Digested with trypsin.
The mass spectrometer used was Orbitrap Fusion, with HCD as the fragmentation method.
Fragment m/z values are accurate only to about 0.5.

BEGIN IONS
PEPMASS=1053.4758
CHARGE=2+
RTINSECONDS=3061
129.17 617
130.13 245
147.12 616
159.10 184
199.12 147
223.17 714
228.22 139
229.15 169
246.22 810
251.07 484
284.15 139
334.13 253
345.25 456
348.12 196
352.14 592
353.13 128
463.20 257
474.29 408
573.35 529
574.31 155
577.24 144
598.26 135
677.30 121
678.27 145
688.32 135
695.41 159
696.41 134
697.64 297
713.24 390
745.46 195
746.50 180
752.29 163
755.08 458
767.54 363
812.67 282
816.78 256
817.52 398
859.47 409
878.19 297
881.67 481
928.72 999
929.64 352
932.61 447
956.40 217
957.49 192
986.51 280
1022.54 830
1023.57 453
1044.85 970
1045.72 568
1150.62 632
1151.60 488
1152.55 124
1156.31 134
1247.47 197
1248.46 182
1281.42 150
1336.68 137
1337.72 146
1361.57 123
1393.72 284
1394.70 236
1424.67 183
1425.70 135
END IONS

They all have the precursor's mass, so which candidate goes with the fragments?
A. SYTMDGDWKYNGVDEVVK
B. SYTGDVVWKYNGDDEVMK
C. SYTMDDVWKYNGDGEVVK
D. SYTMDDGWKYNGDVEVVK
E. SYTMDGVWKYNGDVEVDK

D

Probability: 99%
Peak identities: y1 (147.12), y2 (246.22), y3 (345.25), y4 (474.29), y5 (573.35), y6 (688.32), y7 (745.46), y8 (859.47), y9 (1022.54), y10 (1150.62), y11 (1336.68), y12 (1393.72), y12++ (697.64), y13++ (755.08), y14++ (812.67), y15++ (878.19), y16++ (928.72), b2 (251.07), b3 (352.14), b5 (598.26), b6 (713.24), b8 (956.40), b10 (1247.47), b11 (1361.57), b13++ (767.54), y1-H2O (129.17), y2-H2O (228.22), y2-NH3 (229.15), b3-H2O (334.13), b7-H2O (752.29), a2 (223.17), parent-H2O++ (1044.85), W immonium (159.10), b3 isotope (353.13), y5 isotope (574.31), y9 isotope (1023.57), y10 isotope (1151.60), b10 isotope (1248.46), y12 isotope (1394.70)